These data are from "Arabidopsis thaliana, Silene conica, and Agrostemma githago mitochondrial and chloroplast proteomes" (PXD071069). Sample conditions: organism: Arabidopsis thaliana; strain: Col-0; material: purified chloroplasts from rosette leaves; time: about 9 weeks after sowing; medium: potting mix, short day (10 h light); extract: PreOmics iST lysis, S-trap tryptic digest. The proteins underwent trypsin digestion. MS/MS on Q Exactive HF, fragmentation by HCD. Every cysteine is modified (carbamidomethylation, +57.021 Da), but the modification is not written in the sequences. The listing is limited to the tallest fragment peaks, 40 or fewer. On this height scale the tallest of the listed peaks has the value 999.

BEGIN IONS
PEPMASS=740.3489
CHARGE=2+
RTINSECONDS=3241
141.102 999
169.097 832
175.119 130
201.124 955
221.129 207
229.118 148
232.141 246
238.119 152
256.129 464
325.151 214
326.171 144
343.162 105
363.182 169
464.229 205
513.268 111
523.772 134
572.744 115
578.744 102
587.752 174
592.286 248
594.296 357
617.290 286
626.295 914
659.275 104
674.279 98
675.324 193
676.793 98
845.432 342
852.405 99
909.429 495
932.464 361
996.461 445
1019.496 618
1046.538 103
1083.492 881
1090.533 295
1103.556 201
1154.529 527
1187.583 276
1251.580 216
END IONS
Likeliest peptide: DLPASSGIM[Oxidation]QTMGR, probability 0.99
Molecular formula: C59H102N18O22S2
Calculated mass: 1478.6857 Da
Matched intensity: 88%
Bonds covered: 11 of 13
Neutral mass: 1478.683 Da
Fragment annotation: 175.119 [y1], 232.141 [y2], 363.182 [y3], 464.229 [y4], 592.286 [y5], 852.405 [y7], 909.429 [y8], 996.461 [y9], 1083.492 [y10], 1154.529 [y11], 1251.580 [y12], 626.295 [y12^2+], 229.118 [b2], 326.171 [b3], 675.324 [y6-CH4SO], 845.432 [y8-CH4SO], 932.464 [y9-CH4SO], 1019.496 [y10-CH4SO], 1090.533 [y11-CH4SO], 1187.583 [y12-CH4SO], 594.296 [y12-CH4SO^2+], 617.290 [y12-H2O^2+], 201.124 [a2], 141.102 [PA-CO internal], 169.097 [PA internal], 238.119 [PAS-H2O internal], 256.129 [PAS internal], 343.162 [PASS internal], 513.268 [PASSGI internal]